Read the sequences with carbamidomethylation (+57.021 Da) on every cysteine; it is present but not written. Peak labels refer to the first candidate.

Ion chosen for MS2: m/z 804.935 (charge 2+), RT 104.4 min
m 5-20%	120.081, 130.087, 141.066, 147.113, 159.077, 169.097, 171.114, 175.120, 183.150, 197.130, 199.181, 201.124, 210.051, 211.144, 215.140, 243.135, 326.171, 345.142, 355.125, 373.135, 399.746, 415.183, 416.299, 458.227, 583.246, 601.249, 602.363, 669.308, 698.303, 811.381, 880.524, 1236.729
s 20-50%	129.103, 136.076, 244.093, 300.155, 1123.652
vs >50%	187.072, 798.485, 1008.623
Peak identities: [(129.103, "y(1)-H2O"), (130.087, "y(1)-NH3"), (147.113, "y(1)"), (159.077, "a(2)"), (171.114, "int. VA"), (183.150, "int. PI-CO"), (187.072, "b(2)"), (197.130, "int. PV"), (211.144, "int. PI"), (215.140, "int. EL-CO"), (243.135, "int. EL"), (244.093, "b(3)"), (300.155, "int. GEL"), (326.171, "int. LDP"), (345.142, "a(4)"), (355.125, "b(4)-H2O"), (373.135, "b(4)"), (399.746, "y(7)(2+)"), (415.183, "int. GELD"), (416.299, "y(3)"), (601.249, "b(6)"), (602.363, "y(5)"), (698.303, "b(7)"), (798.485, "y(7)"), (811.381, "b(8)"), (1008.623, "y(9)"), (1123.652, "y(10)"), (1236.729, "y(11)")]
Peptide matches: {"GEGELDPIPVADRLK": "99%"}
PTMs: none
Theoretical neutral mass: 1607.8519 Da
Intensity explained: 82%
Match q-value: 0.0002
Protein: C-type LECtin (clec-63, O45444)
Position in protein: 184-198
Protein's organism: Caenorhabditis elegans

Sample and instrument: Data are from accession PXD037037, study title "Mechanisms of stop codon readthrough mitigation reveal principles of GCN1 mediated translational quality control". The study covers Caenorhabditis elegans and Homo sapiens. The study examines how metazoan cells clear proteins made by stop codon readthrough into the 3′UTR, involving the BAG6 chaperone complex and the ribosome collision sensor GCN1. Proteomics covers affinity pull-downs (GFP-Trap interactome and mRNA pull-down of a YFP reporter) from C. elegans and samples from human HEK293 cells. The peptides come from proteins digested with trypsin. Which instrument and fragmentation? Q Exactive HF and HCD.